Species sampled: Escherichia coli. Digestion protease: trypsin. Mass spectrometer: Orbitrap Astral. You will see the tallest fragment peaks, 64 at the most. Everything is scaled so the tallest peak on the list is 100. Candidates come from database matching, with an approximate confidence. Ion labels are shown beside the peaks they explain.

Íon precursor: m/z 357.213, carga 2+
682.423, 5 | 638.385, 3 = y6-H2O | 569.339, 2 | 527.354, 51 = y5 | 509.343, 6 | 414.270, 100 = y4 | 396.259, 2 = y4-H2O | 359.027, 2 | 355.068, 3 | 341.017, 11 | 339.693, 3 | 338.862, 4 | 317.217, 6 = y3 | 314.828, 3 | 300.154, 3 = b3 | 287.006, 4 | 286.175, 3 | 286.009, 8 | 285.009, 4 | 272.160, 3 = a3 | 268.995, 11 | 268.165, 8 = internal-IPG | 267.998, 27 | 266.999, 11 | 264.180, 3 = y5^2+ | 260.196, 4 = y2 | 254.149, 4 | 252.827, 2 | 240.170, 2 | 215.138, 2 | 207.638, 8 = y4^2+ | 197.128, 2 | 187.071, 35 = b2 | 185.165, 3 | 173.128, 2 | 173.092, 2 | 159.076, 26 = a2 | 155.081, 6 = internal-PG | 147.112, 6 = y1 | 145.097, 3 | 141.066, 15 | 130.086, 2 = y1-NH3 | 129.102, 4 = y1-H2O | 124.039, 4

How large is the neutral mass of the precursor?
Computed: 712.411 Da. Method: (m/z − 1.00728) × 2.

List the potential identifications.
GEIPGLK
Assignment confidence: 99%

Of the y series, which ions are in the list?
y1, y2, y3, y4 and y5.

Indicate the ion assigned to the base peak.
You are looking at y4 at m/z 414.270, which corresponds to the last 4 residues (PGLK), charge 1+.

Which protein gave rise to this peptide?
Small ribosomal subunit protein uS14 (rpsN, P0AG61), residues 91 to 97.